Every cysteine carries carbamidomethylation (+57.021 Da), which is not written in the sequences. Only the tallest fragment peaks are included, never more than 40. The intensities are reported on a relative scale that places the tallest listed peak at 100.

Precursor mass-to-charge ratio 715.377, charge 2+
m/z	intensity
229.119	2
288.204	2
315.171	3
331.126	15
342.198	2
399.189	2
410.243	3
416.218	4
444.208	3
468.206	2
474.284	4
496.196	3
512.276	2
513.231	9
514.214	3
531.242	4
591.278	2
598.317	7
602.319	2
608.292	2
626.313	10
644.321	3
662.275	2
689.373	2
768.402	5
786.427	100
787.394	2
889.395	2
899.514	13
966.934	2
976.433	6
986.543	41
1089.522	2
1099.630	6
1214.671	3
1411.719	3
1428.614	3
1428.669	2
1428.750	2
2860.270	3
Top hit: SENISIPSQWIR (confident, 99%)
Calculated mass: 1428.7361 Da | Matched intensity: 76% | Measured neutral mass: 1428.739 Da
Marked peaks: 288.20 y2; 474.28 y3; 689.37 y5; 786.43 y6; 899.51 y7; 986.54 y8; 1099.63 y9; 331.13 b3; 444.21 b4; 531.24 b5; 644.32 b6; 513.23 b5-H2O; 514.21 b5-NH3; 626.31 b6-H2O; 416.22 a4

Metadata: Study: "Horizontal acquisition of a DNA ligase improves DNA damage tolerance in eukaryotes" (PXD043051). Sample from Adineta vaga. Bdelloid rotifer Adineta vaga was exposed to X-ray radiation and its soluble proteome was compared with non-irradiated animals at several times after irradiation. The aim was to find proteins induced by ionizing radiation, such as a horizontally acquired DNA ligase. Sample conditions: material: whole animal soluble protein extract. Enzyme used for proteolysis: trypsin. The spectra were recorded on timsTOF Pro.